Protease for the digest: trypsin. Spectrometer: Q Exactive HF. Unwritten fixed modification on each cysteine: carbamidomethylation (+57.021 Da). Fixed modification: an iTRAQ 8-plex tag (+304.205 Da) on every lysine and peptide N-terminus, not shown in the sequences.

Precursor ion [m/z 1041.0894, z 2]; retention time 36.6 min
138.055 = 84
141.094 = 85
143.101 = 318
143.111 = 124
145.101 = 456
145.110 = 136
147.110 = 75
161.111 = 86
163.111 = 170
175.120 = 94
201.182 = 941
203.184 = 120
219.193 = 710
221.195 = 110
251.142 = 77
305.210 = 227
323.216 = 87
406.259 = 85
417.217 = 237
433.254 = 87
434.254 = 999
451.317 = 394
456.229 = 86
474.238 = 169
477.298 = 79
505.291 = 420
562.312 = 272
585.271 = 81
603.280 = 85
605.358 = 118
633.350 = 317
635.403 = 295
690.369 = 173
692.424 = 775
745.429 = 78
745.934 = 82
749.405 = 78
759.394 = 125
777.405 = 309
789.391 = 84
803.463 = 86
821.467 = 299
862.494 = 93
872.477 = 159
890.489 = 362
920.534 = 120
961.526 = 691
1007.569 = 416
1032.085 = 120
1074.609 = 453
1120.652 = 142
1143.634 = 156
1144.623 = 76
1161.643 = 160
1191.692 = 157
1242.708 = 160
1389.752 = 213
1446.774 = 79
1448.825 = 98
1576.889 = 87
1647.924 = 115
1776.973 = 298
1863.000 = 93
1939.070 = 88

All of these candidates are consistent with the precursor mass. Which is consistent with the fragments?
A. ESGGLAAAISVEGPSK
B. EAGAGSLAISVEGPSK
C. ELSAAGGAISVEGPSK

Answer B: EAGAGSLAISVEGPSK.

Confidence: 99%
Annotation:
305.210	tag ion
406.259	a1
434.254	b1
451.317	y1
477.298	a2
505.291	b2
562.312	b3
605.358	a4
633.350	b4
635.403	y3
690.369	b5
692.424	y4
749.405	a6
759.394	b6-H2O
777.405	b6
803.463	y5-H2O
821.467	y5
862.494	a7
872.477	b7-H2O
890.489	b7
920.534	y6
961.526	b8
1007.569	y7
1032.085	p-H2O++
1074.609	b9
1120.652	y8
1143.634	b10-H2O
1161.643	b10
1191.692	y9
1242.708	b11-H2O
1389.752	b12
1446.774	b13
1448.825	y12
1576.889	y14
1647.924	y15